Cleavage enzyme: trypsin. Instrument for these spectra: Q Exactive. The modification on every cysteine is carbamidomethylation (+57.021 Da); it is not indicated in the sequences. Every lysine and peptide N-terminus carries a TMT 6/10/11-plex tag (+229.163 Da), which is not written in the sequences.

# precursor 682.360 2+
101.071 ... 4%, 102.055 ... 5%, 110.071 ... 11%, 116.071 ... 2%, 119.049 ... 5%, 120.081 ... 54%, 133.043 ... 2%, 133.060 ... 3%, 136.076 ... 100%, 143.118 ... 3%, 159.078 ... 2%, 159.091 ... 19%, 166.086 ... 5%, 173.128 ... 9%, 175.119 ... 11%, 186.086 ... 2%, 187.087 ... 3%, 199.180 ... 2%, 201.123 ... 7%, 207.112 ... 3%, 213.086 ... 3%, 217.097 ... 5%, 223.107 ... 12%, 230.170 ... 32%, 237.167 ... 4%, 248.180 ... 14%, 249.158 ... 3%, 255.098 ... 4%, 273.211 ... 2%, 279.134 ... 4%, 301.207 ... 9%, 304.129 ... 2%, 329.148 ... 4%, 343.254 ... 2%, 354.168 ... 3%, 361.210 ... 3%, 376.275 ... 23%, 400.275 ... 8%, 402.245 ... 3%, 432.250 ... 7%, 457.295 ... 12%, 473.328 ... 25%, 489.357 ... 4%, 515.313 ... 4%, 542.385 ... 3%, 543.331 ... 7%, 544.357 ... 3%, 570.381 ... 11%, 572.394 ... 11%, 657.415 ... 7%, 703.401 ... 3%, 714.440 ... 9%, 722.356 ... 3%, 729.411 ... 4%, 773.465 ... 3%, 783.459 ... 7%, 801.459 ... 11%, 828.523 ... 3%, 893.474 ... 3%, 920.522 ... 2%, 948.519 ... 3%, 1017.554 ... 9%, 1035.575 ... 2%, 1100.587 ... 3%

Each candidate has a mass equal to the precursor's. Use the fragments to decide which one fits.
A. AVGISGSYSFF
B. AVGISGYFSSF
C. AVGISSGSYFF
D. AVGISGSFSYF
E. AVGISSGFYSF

Final answer: D, AVGISGSFSYF. b and y ions with a match: 8 for A, 7 for B, 7 for C, 11 for D and 8 for E.

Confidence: near certain
Peak identities:
m/z 120.081: imm(F)
m/z 136.076: imm(Y)
m/z 166.086: y1
m/z 173.128: internal-IS-CO
m/z 201.123: internal-IS
m/z 230.170: whole tag
m/z 273.211: a1
m/z 301.207: b1
m/z 329.148: y2
m/z 400.275: b2
m/z 457.295: b3
m/z 542.385: a4
m/z 570.381: b4
m/z 657.415: b5
m/z 714.440: b6
m/z 773.465: a7
m/z 783.459: b7-H2O
m/z 801.459: b7
m/z 948.519: b8
m/z 1017.554: b9-H2O
m/z 1035.575: b9